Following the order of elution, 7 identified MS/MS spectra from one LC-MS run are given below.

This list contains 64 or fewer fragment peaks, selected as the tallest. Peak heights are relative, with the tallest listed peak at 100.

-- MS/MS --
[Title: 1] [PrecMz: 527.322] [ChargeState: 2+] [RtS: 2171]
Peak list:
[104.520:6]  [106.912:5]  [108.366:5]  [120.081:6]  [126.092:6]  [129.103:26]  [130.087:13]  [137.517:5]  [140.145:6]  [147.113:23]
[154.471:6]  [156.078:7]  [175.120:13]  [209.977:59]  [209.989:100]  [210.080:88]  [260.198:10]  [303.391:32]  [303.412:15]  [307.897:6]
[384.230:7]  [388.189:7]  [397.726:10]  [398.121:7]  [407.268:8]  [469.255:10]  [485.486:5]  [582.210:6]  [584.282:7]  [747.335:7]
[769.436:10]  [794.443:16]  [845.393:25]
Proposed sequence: KRPQHFIK - 0.95
Species: Drosophila melanogaster
Fragment matches: y1-H2O 129.103, y1 147.113, b6 794.443, y1-NH3 130.087, b6^2 397.726, y6 769.436, y2 260.198, y3 407.268, Imm-F 120.081

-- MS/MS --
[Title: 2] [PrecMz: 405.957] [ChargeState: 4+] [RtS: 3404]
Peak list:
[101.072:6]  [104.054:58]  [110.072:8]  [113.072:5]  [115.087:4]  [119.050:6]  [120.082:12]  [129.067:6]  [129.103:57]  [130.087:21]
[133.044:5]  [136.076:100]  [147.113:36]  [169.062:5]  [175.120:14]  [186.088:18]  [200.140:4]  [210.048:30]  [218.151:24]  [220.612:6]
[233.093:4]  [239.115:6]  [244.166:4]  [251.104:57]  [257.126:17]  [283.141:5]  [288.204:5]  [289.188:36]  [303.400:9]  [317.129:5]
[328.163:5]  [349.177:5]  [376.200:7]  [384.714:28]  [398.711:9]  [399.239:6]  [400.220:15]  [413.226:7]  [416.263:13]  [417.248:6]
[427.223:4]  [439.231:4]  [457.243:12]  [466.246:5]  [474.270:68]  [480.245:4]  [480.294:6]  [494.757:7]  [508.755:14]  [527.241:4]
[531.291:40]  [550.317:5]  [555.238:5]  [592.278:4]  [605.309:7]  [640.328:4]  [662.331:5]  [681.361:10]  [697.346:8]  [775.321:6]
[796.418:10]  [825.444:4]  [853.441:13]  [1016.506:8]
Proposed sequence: KITHC[+57.0215]GVYGMGQAAK - 0.99
Fragment matches: Imm-Y 136.076, y5 474.270, Imm-M 104.054, y1-H2O 129.103, y3 289.188, y1 147.113, y2 218.151, y1-NH3 130.087, internal-GQ 186.088, internal-GQA 257.126, y4-NH3 400.220, b9^2 508.755, y5-NH3 457.243, b7 796.418, b7^2 398.711, Imm-H 110.072, b6 697.346, b9 1016.506, y6 605.309, b4 480.294, y4-H2O 399.239, Imm-Q 101.072, y4 417.248, internal-TH 239.115, b6^2 349.177, Imm-C(cam) 133.044, internal-GQAA 328.163, internal-C[+57.0215]GV 317.129, y7 662.331, y2-H2O 200.140, b8^2 480.245, b5 640.328

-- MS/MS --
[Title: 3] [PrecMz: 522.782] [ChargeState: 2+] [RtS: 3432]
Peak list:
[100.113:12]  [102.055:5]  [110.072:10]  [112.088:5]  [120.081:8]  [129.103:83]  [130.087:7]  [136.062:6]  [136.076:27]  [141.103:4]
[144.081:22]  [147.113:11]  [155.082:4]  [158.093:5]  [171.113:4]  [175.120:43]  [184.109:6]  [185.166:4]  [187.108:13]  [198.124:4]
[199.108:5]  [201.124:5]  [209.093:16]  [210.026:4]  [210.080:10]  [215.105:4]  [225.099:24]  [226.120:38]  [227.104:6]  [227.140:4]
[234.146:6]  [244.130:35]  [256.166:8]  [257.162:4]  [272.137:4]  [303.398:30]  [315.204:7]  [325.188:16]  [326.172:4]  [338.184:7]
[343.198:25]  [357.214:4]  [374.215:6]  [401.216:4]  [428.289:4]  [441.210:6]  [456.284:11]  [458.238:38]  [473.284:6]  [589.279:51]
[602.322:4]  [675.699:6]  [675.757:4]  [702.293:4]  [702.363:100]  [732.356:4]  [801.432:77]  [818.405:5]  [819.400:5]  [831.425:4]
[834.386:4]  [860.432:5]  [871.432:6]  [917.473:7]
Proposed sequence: DKVLMGPER - 0.99
Species: Drosophila melanogaster
Fragment matches: y6 702.363, y7 801.432, y5 589.279, y1 175.120, b2-H2O 226.120, y4 458.238, b2 244.130, b3 343.198, b3-H2O 325.188, b4 456.284, a3 315.204, b2-NH3 227.104, y4-NH3 441.210, Imm-R-NH3 112.088, y1-NH3 158.093, Imm-E 102.055, b3-NH3 326.172, internal-GP 155.082, y3 401.216, a4 428.289

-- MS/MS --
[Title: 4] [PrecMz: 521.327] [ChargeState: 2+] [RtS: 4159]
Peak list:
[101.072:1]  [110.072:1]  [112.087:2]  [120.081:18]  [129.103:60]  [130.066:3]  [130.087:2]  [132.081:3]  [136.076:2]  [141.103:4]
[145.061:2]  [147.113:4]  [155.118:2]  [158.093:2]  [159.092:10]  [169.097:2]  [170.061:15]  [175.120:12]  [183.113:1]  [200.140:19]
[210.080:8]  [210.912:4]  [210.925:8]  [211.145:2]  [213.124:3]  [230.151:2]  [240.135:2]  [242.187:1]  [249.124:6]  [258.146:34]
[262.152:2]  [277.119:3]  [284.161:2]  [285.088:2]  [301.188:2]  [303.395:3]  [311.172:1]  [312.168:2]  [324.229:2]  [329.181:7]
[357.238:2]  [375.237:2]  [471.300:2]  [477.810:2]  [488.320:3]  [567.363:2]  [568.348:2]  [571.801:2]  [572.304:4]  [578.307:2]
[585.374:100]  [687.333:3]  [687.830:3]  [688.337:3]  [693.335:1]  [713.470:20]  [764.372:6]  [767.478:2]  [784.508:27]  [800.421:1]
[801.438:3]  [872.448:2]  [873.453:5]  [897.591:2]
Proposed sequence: SGLAKPLLSR - 0.99
Species: Drosophila melanogaster
Fragment matches: y5 585.374, b3 258.146, y7 784.508, y6 713.470, internal-AK 200.140, y1 175.120, b4 329.181, y4 488.320, a4 301.188, a3 230.151, y5-NH3 568.348, y2 262.152, y5-H2O 567.363, Imm-R-NH3 112.087, internal-PL 211.145, y3 375.237, y1-NH3 158.093, internal-PLL 324.229, y9^2 477.810, y6^2 357.238, b3-H2O 240.135, b2 145.061, y8 897.591, y7-NH3 767.478, b4-H2O 311.172

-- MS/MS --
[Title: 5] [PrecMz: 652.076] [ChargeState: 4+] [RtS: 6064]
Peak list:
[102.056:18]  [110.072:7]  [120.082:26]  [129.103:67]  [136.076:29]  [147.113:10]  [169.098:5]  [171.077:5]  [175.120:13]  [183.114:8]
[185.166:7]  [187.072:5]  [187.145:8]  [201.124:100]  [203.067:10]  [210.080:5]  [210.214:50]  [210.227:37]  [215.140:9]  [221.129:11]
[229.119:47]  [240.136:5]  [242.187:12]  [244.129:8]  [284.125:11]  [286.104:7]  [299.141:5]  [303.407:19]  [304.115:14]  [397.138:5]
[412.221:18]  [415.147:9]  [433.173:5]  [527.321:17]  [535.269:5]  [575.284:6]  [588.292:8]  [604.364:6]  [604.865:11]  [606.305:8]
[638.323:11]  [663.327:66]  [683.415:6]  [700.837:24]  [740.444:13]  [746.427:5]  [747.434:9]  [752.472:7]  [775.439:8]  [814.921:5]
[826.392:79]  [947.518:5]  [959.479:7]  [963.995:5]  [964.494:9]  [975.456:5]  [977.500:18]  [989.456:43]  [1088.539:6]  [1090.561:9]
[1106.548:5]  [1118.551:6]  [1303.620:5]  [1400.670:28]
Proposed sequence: VESDTFGELKVPADKYYGAQTMR - 0.99
Species: Drosophila melanogaster
Fragment matches: a2 201.124, y7 826.392, y6 663.327, b2 229.119, y8 989.456, Imm-Y 136.076, y12 1400.670, Imm-F 120.082, y12^2 700.837, Imm-E 102.056, internal-PADK 412.221, internal-SDT 304.115, y1 175.120, internal-LK 242.187, internal-PAD 284.125, internal-SD 203.067, y17^2 iso1 964.494, y5-H2O 588.292, internal-DK 244.129, y5 606.305, internal-SDT-H2O 286.104, internal-PADKY 575.284, b10-H2O 1088.539, internal-GE 187.072, y17^2 963.995, b10 1106.548, y4 535.269, y11 1303.620, internal-PA 169.098

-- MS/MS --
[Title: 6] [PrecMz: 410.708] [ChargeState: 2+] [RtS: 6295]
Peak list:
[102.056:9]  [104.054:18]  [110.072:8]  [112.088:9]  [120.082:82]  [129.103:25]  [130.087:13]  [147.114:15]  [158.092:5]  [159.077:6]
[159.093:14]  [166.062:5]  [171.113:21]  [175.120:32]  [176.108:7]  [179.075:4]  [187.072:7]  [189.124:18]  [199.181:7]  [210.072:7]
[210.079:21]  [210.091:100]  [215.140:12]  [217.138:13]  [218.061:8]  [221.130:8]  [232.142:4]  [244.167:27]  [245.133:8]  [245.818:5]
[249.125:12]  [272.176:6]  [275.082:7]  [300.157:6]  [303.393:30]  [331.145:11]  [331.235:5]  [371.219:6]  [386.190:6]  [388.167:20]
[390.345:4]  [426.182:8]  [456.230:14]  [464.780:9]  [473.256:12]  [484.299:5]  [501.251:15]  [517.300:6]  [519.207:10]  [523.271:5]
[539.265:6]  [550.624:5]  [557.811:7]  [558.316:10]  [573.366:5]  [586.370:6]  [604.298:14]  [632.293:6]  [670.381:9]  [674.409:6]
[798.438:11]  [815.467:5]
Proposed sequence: LGC[+57.0215]GLMIG - 0.90
Fragment matches: b2 171.113, b4 388.167, y2 189.124, Imm-M 104.054, b5 501.251, a6 604.298, a5 473.256, b3 331.145, b6 632.293

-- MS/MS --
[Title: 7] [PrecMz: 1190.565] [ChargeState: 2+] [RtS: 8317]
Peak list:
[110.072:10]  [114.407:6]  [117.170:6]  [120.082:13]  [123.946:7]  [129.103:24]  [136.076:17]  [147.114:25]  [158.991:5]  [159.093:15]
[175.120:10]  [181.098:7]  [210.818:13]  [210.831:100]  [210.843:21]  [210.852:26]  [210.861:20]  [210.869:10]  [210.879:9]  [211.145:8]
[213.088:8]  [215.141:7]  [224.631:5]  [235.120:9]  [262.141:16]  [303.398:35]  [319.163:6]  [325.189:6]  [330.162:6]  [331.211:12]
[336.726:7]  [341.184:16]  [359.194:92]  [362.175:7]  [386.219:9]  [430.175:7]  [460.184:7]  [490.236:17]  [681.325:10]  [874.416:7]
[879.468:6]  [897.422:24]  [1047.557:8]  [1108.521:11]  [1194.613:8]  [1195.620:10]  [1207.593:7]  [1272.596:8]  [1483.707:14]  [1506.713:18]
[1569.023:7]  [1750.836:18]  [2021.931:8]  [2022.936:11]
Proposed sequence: VAGWDTPFPHVFEPFYMPDK - 0.90
Fragment matches: y3 359.194, y1 147.114, y1-H2O 129.103, y7 897.422, y14 1750.836, y12 1506.713, Imm-Y 136.076, y4 490.236, y2 262.141, y3-H2O 341.184, Imm-W 159.093, b13 1483.707, Imm-F 120.082, b17 iso1 2022.936, b10 1108.521, Imm-H 110.072, internal-PH 235.120, y10 1272.596, internal-PD 213.088, b17 2021.931, b8 874.416, b11 1207.593, internal-AGWD 430.175, internal-GWDT 460.184

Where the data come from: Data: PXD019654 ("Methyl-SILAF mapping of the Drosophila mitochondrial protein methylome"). Organism of origin: Drosophila melanogaster. Proteolysis was carried out with trypsin. Spectra were acquired by HCD fragmentation.